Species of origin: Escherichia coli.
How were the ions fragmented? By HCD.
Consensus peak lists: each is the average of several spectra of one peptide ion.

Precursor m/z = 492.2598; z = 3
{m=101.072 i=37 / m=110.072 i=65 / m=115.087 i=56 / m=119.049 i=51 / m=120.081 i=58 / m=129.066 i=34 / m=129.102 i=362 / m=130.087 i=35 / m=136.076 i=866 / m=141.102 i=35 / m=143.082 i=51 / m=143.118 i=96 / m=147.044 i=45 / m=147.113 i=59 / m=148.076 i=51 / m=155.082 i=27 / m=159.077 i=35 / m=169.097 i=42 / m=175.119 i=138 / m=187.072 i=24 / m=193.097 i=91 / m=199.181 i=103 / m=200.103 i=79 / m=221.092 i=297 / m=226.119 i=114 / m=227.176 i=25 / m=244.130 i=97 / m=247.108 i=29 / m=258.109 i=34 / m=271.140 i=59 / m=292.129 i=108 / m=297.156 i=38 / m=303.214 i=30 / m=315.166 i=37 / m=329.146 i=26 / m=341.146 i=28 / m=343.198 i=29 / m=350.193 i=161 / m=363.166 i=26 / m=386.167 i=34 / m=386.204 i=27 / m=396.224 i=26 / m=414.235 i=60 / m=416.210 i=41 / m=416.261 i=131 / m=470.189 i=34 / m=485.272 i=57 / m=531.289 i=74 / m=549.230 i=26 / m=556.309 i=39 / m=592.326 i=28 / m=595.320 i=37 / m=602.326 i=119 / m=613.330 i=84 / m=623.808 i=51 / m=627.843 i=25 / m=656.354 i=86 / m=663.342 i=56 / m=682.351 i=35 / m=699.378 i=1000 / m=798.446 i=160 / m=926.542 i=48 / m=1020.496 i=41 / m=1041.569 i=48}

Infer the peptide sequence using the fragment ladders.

Given a precursor m/z of 492.2598 and a charge of 3+, the neutral mass equals 1473.758 Da.

In the y series, reading runs from the C-terminus and begins at water plus a proton (19.018):
y1 175.119: +156.101 = R
y3 416.261: +241.142 = tentatively L/I + Q, order unknown
y4 531.289: +115.028 = D
y5 602.326: +71.037 = A
y6 699.378: +97.052 = P
y7 798.446: +99.068 = V
y8 926.542: +128.096 = K
y9 1041.569: +115.027 = D
Last y ion to whole peptide (MH+): 433.20 = unidentified residues

For the b series, read from the N-terminus and start from a proton (1.007):
b2 221.092: +220.085 = tentatively G + Y, order unknown
b3 292.129: +71.037 = A
b4 363.166: +71.037 = A
b ion 549.230: +186.064 = tentatively W, or A + D, or E + G, order unknown

Across the two ladders, b 363.166 to the complement of y 1041.569: 71.04 = A

Together the steps give [gap 220.085]AAADKVPAD[gap 241.142]R, with each open stretch written as its mass.

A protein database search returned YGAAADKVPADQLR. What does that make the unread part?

220.085 = YG (calculated 220.085)
241.142 = QL (calculated 241.143)
The peptide's calculated mass is 1473.758 Da.

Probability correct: 0.99
Labelled peaks:
mz,ion
699.38,y6
136.08,imm(Y)
221.09,b2
350.19,y6 2+
798.45,y7
175.12,y1
416.26,y3
602.33,y5
292.13,b3
244.13,int(DK)
193.10,a2
656.35,y13 2+
200.10,int(GAA)
531.29,y4
414.24,int(ADKV)
271.14,int(GAAA)
115.09,int(AA-CO)
143.08,int(AA)
926.54,y8
1041.57,y9
169.10,int(PA)
101.07,imm(Q)
315.17,int(ADK)
159.08,int(AD-CO)
141.10,int(PA-CO)
682.35,y6-NH3
258.11,int(AAD)
129.07,int(GA)
343.20,int(DKV)
592.33,y11 2+
386.20,int(AADK)
549.23,b6
329.15,int(AAAD)
363.17,b4
627.84,y12 2+
187.07,int(AD)